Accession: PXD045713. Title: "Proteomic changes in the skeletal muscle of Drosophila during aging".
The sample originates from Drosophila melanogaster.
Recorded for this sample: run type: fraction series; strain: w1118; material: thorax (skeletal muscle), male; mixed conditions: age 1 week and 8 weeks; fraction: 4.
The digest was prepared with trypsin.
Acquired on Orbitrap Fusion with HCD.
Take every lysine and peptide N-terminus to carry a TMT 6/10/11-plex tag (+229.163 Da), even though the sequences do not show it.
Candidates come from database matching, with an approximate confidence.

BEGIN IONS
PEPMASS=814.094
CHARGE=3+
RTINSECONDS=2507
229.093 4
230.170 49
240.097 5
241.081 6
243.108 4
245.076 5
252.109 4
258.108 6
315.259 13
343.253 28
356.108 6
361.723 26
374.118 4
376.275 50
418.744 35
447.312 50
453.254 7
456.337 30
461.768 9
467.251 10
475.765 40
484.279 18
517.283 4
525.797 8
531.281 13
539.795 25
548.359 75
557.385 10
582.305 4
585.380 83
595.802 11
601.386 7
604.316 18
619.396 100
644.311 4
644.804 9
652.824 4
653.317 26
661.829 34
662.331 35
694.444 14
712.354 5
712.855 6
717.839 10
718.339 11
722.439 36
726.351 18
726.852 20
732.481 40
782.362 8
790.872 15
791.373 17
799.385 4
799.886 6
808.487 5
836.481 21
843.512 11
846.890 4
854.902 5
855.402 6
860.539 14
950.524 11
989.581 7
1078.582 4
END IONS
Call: IIEHNNQEDEEQLATAK (confidence 99%)
Theoretical neutral mass: 2439.2647 Da
Explained intensity: 92%
Cleavages seen: 16 of 16
Protein's organism: Drosophila melanogaster
Neutral mass: 2439.260 Da
What each peak is:
mz,ion
376.28,y1
447.31,y2
548.36,y3
619.40,y4
732.48,y5
860.54,y6
989.58,y7
343.25,b1
456.34,b2
585.38,b3
722.44,b4
361.72,b4^2+
836.48,b5
418.74,b5^2+
950.52,b6
475.77,b6^2+
1078.58,b7
539.80,b7^2+
604.32,b8^2+
661.83,b9^2+
726.35,b10^2+
790.87,b11^2+
854.90,b12^2+
601.39,y4-H2O
843.51,y6-NH3
467.25,b6-NH3^2+
531.28,b7-NH3^2+
595.80,b8-NH3^2+
652.82,b9-H2O^2+
653.32,b9-NH3^2+
717.84,b10-NH3^2+
782.36,b11-NH3^2+
315.26,a1
557.39,a3
694.44,a4
808.49,a5
229.09,internal-NN
240.10,internal-QE-H2O
243.11,internal-NQ
245.08,internal-ED
252.11,internal-HN
258.11,internal-QE
356.11,internal-EDE-H2O
374.12,internal-EDE
230.17,intact tag
662.33,b9^2+ iso1
718.34,b10-NH3^2+ iso1
726.85,b10^2+ iso1
791.37,b11^2+ iso1
855.40,b12^2+ iso1